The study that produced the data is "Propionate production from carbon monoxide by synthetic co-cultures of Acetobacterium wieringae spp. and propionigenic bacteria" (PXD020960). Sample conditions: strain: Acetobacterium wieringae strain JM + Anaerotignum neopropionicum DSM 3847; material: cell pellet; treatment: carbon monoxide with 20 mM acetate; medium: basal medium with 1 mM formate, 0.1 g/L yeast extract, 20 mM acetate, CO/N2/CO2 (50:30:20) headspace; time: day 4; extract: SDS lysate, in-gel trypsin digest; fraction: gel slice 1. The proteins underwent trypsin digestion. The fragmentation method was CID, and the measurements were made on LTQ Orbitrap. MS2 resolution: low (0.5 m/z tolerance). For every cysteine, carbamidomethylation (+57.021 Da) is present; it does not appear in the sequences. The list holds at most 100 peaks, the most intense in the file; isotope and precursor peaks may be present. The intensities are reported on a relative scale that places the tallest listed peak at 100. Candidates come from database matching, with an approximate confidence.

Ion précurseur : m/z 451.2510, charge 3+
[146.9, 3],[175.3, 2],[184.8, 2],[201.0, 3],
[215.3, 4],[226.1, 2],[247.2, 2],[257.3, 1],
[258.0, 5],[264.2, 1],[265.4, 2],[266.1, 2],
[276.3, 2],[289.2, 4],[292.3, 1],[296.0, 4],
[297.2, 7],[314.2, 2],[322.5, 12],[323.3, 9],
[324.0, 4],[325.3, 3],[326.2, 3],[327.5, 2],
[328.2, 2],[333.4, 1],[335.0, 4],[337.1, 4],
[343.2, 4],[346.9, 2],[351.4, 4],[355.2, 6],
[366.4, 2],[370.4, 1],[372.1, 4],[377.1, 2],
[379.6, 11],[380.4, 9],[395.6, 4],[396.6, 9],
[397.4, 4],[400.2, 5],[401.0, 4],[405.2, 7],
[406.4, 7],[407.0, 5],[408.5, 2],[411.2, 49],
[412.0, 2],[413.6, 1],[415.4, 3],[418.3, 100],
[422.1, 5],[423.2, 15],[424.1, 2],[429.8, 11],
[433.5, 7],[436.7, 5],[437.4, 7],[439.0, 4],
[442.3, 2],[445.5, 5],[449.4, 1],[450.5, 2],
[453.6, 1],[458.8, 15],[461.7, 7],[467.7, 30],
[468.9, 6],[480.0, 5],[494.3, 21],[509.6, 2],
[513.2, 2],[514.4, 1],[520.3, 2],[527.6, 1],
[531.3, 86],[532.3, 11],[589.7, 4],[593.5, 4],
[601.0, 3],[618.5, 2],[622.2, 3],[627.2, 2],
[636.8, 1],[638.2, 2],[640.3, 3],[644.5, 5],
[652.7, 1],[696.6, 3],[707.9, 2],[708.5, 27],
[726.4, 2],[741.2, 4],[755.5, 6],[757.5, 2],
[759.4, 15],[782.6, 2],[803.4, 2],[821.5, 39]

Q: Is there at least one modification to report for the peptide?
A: No.

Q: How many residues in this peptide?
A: Residue count: 12.

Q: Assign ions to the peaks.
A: [(289.2, "y2"), (297.2, "b6 2+"), (411.2, "b8 2+"), (418.3, "y3"), (429.8, "y7 2+"), (458.8, "b9-H2O 2+"), (467.7, "b9 2+"), (494.3, "b5"), (531.3, "y4"), (593.5, "b6"), (644.5, "y5"), (708.5, "b7"), (759.4, "y6"), (821.5, "b8")]

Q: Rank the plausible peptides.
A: HSIGVVDLIENR
Assignment confidence: 99%

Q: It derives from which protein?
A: Argininosuccinate synthase (argG, A0A1F2PKQ5, Acetobacterium wieringae), residues 252 to 263.